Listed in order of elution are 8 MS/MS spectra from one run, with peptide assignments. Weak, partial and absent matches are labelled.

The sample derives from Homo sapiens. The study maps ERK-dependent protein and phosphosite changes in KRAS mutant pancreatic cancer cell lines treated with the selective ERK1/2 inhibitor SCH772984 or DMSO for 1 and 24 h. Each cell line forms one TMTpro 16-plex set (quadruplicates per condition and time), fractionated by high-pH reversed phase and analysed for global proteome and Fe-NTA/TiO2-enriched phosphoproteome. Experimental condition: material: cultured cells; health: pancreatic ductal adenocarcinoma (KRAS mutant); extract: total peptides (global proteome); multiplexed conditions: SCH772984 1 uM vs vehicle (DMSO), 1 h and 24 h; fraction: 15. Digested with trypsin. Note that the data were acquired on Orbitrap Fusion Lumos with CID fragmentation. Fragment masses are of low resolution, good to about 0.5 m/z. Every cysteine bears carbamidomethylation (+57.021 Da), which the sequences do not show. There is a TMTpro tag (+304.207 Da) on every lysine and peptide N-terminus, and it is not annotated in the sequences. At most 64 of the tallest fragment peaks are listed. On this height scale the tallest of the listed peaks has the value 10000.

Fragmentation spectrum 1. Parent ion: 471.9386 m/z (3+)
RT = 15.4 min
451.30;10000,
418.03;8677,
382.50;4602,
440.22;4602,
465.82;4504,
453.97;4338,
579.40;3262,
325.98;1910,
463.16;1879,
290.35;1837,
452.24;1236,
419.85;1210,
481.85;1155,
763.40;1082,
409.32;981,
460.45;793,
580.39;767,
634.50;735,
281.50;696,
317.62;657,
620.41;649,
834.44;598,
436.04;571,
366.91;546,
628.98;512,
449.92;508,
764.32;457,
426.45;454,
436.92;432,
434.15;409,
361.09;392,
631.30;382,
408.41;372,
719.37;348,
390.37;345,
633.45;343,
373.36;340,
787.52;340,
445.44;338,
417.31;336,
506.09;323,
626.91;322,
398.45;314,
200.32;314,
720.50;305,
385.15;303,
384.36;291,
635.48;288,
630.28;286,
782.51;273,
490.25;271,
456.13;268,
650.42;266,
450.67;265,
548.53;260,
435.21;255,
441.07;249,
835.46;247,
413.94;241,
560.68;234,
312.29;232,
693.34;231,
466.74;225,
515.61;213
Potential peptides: {"NSQEAQK selected as M+1": "95%"}
Chemical formula: C47[13C]14H103N13[15N]4O20
Bond coverage: 4 of 6
Fragment assignments: y1 = 451.30 | b5++ = 418.03 | b4++ = 382.50 | precursor-H2O+++ = 465.82 | y5++ = 453.97 | y2 = 579.40 | y3++ = 325.98 | y2++ = 290.35 | y1 M+1 = 452.24 | b6++ = 481.85 | b4 = 763.40 | y2 M+1 = 580.39 | b5 = 834.44 | b4 M+1 = 764.32 | y3 = 650.42 | b5 M+1 = 835.46

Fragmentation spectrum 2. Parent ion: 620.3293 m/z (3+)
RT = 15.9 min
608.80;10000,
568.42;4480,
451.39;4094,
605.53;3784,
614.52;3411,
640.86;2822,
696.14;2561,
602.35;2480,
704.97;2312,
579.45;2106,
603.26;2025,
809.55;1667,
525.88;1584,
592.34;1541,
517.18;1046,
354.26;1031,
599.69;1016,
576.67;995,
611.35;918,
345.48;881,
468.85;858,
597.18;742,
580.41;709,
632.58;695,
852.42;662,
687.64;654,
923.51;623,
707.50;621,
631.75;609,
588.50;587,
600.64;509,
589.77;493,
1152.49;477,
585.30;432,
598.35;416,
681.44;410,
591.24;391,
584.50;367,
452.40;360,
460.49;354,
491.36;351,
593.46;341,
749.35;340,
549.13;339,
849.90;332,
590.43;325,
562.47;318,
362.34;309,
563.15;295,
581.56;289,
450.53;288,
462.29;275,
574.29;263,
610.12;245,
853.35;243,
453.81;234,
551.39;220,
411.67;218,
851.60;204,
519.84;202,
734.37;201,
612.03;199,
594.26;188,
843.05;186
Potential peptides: {"SSTTQNN(+0.98)NQQK": "55%", "SSTTQNNN(+0.98)QQK": "40%"}
Fragment assignments, assuming the first: y1 = 451.39 | precursor-H2O+++ = 614.52 | b10-H2O++ = 696.14 | b10++ = 704.97 | y2 = 579.45 | b5 = 809.55 | y6++ = 525.88 | y3++ = 354.26 | b8++ = 576.67 | y5++ = 468.85 | b6 = 923.51 | y3 = 707.50 | b8 = 1152.49 | b4 = 681.44 | y1 M+1 = 452.40 | b7++ = 519.84

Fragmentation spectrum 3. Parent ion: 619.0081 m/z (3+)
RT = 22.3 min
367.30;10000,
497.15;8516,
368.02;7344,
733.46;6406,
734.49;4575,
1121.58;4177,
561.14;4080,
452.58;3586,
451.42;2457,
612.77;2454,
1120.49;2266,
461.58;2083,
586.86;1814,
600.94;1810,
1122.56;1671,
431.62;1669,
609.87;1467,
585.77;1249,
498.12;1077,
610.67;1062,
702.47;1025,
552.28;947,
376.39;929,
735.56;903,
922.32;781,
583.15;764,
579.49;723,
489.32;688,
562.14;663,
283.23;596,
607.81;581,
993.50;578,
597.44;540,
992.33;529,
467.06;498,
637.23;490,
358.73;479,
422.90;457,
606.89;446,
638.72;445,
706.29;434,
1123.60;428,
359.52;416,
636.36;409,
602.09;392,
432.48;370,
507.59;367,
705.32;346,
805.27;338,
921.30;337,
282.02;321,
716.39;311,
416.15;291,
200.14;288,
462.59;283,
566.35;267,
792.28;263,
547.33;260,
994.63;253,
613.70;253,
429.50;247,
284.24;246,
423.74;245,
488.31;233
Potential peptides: {"NQASSEAQPGQK selected as M+2": "85%", "N(+0.98)QASSEAQPGQK selected as M+1": "5%"}
Chemical formula: C65[13C]14H131N19[15N]4O27
Bond coverage: 9 of 11
Fragment assignments, assuming the first: y4++ = 367.30 | b7++ = 497.15 | y4 = 733.46 | b8++ = 561.14 | b6-H2O++ = 452.58 | y1 = 451.42 | precursor-H2O+++ = 612.77 | b8 = 1120.49 | b6++ = 461.58 | y5++ = 431.62 | y2 = 579.49 | y6++ = 467.06 | y3 = 636.36 | b4 = 705.32 | y4-NH3 = 716.39 | b5 = 792.28 | b2 = 547.33

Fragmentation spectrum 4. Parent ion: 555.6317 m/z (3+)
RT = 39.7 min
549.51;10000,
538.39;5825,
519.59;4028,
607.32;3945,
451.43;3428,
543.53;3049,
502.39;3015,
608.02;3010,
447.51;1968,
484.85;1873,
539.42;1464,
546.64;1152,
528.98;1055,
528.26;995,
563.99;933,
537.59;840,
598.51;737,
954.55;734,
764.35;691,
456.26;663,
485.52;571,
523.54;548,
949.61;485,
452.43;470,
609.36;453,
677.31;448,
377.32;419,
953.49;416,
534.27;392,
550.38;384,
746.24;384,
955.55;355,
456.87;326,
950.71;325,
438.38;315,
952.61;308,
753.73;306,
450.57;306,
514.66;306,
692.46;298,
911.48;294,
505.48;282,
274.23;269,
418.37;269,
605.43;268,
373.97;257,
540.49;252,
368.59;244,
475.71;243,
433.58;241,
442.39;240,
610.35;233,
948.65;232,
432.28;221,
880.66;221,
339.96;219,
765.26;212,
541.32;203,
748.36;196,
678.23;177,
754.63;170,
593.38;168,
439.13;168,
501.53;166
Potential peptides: {"DQESFGSASK selected as M+1": "99%"}
Chemical formula: C59[13C]14H116N14[15N]4O25
Bond coverage: 7 of 9
Fragment assignments: precursor-H2O+++ = 549.51 | y2 = 538.39 | b7-H2O++ = 519.59 | b9++ = 607.32 | y1 = 451.43 | b5-H2O++ = 447.51 | b6++ = 484.85 | y2 M+1 = 539.42 | b7++ = 528.26 | b8++ = 563.99 | b4 = 764.35 | y1 M+1 = 452.43 | y3 = 609.36 | b3 = 677.31 | y5++ = 377.32 | b5 = 911.48 | y3 M+1 = 610.35 | b4 M+1 = 765.26 | b3 M+1 = 678.23

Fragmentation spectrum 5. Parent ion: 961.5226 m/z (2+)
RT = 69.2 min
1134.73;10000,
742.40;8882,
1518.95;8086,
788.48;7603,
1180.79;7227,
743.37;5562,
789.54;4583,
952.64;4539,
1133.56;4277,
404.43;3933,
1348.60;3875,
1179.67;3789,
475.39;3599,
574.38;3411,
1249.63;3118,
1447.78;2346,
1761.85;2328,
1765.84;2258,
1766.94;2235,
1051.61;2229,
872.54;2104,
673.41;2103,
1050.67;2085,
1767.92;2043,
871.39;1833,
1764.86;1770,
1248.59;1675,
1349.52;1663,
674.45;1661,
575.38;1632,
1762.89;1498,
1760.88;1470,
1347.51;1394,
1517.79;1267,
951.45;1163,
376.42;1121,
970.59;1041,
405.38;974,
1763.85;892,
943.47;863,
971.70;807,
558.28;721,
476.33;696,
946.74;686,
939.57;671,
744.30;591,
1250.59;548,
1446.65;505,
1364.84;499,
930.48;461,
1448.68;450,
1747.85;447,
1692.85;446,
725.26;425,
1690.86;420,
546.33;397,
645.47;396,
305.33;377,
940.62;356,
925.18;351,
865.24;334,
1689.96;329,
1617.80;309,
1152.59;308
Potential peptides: {"VAVVDYVEPSPQGTR selected as M+1": "99%"}
Chemical formula: C79[13C]7H138N20[15N]2O27
Bond coverage: 9 of 14
Fragment assignments: y7 = 742.40 | b5 = 788.48 | y7 M+1 = 743.37 | b5 M+1 = 789.54 | y10 = 1133.56 | b1 = 404.43 | b8 = 1179.67 | b2 = 475.39 | b3 = 574.38 | b4 = 673.41 | b7 = 1050.67 | y8 = 871.39 | y11 = 1248.59 | b3 M+1 = 575.38 | y12 = 1347.51 | y14 = 1517.79 | b6 = 951.45 | a1 = 376.42 | y9 = 970.59 | b1 M+1 = 405.38 | y9 M+1 = 971.70 | y5 = 558.28 | b2 M+1 = 476.33 | y13 = 1446.65 | y7-NH3 = 725.26 | a3 = 546.33 | a13 = 1617.80

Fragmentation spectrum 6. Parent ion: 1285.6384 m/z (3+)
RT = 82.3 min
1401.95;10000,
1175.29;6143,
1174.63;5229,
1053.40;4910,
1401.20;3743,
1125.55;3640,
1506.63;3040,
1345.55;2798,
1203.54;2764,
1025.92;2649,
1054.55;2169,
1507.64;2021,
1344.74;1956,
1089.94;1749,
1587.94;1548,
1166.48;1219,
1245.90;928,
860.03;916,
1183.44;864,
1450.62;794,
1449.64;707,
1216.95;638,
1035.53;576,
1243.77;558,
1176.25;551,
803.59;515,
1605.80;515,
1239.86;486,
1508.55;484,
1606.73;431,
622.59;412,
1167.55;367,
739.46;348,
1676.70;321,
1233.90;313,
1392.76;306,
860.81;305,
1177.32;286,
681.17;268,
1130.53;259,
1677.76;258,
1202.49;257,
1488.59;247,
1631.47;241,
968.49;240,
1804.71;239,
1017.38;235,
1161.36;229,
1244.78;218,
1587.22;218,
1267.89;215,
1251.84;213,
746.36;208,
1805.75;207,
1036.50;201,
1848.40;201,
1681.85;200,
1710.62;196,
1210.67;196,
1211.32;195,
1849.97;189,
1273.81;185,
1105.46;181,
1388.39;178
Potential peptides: {"KYTELPHGAISEDQAVGPADIPCDSTGQTST selected as M+1": "85%"}
Chemical formula: C152[13C]14H263N39[15N]4O59S
Bond coverage: 14 of 30
Fragment assignments: b16++ = 1174.63 | y10 = 1053.40 | b21++ = 1401.20 | b15++ = 1125.55 | y15 = 1506.63 | b17++ = 1203.54 | b13++ = 1025.92 | y10 M+1 = 1054.55 | y15 M+1 = 1507.64 | b20++ = 1344.74 | b14++ = 1089.94 | b9-H2O = 1587.94 | y11 = 1166.48 | b30+++ = 1245.90 | b10++ = 860.03 | y14 M+1 = 1450.62 | y14 = 1449.64 | b5 = 1243.77 | b5++ = 622.59 | y11 M+1 = 1167.55 | b7++ = 739.46 | y17 = 1676.70 | y7 = 681.17 | b4 = 1130.53 | y17 M+1 = 1677.76 | y15-H2O = 1488.59 | y18 = 1804.71 | b5 M+1 = 1244.78 | b24++ = 1587.22 | b18++ = 1251.84 | y18 M+1 = 1805.75

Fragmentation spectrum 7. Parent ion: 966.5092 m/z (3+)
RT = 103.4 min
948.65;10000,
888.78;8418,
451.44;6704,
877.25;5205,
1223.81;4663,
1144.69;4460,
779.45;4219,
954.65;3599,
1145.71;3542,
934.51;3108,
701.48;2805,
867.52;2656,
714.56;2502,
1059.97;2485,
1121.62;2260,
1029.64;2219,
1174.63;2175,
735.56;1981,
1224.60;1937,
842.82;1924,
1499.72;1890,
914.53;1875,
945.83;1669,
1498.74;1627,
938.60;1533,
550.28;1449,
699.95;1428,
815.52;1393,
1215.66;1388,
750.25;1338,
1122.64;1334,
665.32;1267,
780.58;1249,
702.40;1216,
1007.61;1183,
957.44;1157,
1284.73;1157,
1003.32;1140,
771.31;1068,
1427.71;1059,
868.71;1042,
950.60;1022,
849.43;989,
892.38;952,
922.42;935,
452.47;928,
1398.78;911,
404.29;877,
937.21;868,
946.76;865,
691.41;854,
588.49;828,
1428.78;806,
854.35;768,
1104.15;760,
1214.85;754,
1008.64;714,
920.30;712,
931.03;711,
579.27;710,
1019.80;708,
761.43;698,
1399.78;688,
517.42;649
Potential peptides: {"VIAINVDDPDAAN(+0.98)YNDINDVK": "40%", "VIAINVDDPDAANYNDINDVK selected as M+1": "35%", "VIAINVDDPDAANYN(+0.98)DINDVK": "10%"}
Fragment assignments, assuming the first: b14++ = 888.78 | y1 = 451.44 | y13++ = 877.25 | b20++ or b9-H2O = 1223.81 | b8 = 1144.69 | y4 = 779.45 | b8 M+1 = 1145.71 | b4 = 701.48 | b11++ = 714.56 | b17++ = 1059.97 | y7 = 1121.62 | b7 = 1029.64 | b19++ = 1174.63 | b12 M+1 = 1499.72 | b6 = 914.53 | b15++ = 945.83 | b12 = 1498.74 | y2 = 550.28 | b5 = 815.52 | b12++ = 750.25 | y7 M+1 = 1122.64 | y3 = 665.32 | y4 M+1 = 780.58 | b4 M+1 = 702.40 | y6 = 1007.61 | y8 = 1284.73 | y11++ = 771.31 | b11 = 1427.71 | y1 M+1 = 452.47 | b1 = 404.29 | b15-H2O++ = 937.21 | b3 = 588.49 | b11 M+1 = 1428.78 | y6 M+1 = 1008.64 | y4-H2O = 761.43 | b2 = 517.42

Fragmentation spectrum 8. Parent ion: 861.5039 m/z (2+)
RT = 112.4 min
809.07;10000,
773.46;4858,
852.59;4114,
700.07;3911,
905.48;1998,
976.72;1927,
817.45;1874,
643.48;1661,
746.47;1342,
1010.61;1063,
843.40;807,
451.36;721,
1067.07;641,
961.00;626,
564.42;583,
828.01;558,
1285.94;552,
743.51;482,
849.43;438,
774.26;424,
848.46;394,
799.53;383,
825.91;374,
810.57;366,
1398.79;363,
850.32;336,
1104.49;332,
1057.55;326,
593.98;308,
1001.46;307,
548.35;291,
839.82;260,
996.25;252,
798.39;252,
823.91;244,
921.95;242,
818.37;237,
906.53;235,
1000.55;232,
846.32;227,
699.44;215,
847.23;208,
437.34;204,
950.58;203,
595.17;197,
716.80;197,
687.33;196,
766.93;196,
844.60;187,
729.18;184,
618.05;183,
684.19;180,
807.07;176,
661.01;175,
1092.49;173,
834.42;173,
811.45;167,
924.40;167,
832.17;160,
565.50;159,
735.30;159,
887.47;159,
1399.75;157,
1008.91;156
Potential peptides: {"ALESSIAPIVIFAS": "90%"}
Chemical formula: C74[13C]7H133N15[15N]2O23
Bond coverage: 5 of 13
Fragment assignments: precursor-H2O++ = 852.59 | b6 = 905.48 | b7 = 976.72 | y8 = 817.45 | y7 = 746.47 | b10 = 1285.94 | y8-H2O = 799.53 | b11 = 1398.79 | y11 = 1104.49 | y8 M+1 = 818.37 | b6 M+1 = 906.53 | y4 = 437.34 | b11 M+1 = 1399.75